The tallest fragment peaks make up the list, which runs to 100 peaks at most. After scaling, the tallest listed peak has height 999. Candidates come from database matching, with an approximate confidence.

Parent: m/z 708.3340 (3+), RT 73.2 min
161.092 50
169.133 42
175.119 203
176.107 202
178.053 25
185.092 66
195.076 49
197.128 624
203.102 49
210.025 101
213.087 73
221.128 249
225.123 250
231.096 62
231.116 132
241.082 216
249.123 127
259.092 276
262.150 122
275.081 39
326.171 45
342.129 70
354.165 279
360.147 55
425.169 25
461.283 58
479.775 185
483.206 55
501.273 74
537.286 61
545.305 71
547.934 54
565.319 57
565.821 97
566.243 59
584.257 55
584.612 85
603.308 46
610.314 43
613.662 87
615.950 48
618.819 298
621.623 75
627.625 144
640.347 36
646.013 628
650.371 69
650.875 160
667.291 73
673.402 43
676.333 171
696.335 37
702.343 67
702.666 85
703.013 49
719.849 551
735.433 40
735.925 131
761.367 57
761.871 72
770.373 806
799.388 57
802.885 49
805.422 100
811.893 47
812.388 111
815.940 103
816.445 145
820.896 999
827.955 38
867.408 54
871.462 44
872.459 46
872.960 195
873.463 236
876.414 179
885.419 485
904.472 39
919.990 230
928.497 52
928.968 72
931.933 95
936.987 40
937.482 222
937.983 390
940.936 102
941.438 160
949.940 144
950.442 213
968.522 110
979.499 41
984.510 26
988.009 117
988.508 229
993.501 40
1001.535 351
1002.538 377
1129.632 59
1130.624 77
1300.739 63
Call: [Gln->pyro-Glu]-QIEETTSDYDREKLQER (0.99)
Elemental formula: C88H139N25O36
Precursor error: -0.6 ppm
Bonds covered: 12 of 16
Peaks accounted for: 175.119 (y1); 185.092 (int(TT-H2O)); 197.128 (a2); 203.102 (int(TT)); 213.087 (int(ET-H2O)); 225.123 (b2); 231.096 (int(ET)); 241.082 (int(EE-H2O)); 259.092 (int(EE)); 326.171 (a3); 354.165 (b3); 479.775 (y7++); 483.206 (b4); 537.286 (y8++); 545.305 (y4); 566.243 (b5-H2O); 584.257 (b5); 618.819 (y9++); 667.291 (b6-H2O); 673.402 (y5); 676.333 (y10++); 719.849 (y11++); 761.367 (y12-H2O++); 761.871 (y12-H2O++ iso1); 770.373 (y12++); 811.893 (y13-H2O++); 812.388 (y13-NH3++); 820.896 (y13++); 876.414 (y14-H2O++); 885.419 (y14++); 940.936 (y15-H2O++); 941.438 (y15-H2O++ iso1); 949.940 (y15++); 950.442 (y15++ iso1)

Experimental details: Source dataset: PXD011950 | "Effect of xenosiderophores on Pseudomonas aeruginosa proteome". Sampled organism(s): Pseudomonas aeruginosa PAO1. The sample: strain: PAO1; material: cell lysate; medium: iron-starvation medium. Enzyme: trypsin. Instrument = Q Exactive.